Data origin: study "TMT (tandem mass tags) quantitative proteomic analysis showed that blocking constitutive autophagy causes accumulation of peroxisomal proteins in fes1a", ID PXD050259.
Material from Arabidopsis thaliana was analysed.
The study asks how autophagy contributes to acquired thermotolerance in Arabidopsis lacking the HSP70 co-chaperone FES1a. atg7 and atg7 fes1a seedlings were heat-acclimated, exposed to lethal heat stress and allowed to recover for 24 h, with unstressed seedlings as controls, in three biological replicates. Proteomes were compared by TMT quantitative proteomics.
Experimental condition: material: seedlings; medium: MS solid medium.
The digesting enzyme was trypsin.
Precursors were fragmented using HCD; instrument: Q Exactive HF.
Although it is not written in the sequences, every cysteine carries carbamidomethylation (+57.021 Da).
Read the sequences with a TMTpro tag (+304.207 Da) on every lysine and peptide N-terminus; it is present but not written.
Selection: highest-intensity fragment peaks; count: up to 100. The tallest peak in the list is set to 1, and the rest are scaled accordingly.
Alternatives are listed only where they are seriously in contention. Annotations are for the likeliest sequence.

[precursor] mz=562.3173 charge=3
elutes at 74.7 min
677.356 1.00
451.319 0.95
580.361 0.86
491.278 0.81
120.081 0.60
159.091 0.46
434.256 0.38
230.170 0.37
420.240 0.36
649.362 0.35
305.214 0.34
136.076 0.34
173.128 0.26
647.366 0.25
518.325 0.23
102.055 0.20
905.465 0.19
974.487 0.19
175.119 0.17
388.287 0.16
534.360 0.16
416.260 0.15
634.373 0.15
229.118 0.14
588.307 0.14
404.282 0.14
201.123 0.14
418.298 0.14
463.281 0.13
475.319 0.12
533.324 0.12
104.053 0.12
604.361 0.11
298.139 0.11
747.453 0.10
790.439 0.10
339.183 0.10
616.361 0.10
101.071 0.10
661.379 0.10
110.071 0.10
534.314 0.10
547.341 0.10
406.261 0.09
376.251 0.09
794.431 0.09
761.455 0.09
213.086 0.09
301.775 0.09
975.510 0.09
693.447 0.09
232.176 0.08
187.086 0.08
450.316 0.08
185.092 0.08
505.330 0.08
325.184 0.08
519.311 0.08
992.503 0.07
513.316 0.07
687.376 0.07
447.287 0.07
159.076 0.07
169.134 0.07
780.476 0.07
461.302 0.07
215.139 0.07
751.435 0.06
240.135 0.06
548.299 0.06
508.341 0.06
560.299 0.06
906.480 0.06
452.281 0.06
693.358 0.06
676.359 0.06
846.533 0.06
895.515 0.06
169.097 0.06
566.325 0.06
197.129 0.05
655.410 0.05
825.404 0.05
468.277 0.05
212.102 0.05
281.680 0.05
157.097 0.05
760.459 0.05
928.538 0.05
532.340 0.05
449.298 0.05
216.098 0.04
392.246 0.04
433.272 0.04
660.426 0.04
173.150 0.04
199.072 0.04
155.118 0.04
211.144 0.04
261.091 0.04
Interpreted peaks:
y1: 451.319
y2: 580.361
y3: 693.447
y4: 780.476
b1: 420.240
b2: 491.278
b3: 677.356
b4: 790.439
b5: 905.465
b6: 992.503
y2-H2O 2+: 281.680
b6-H2O: 974.487
a1: 392.246
a2: 463.281
a3: 649.362
immonium E: 102.055
immonium W: 159.091
intact tag: 305.214
Likeliest peptide: DAWLDSIEK (0.99)
Modifications: only the fixed ones
Theoretical neutral mass: 1683.9329 Da
Backbone bonds with an ion: 8 of 8
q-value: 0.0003
Observed mass: 1683.930 Da
Residues whose order the peaks leave open: none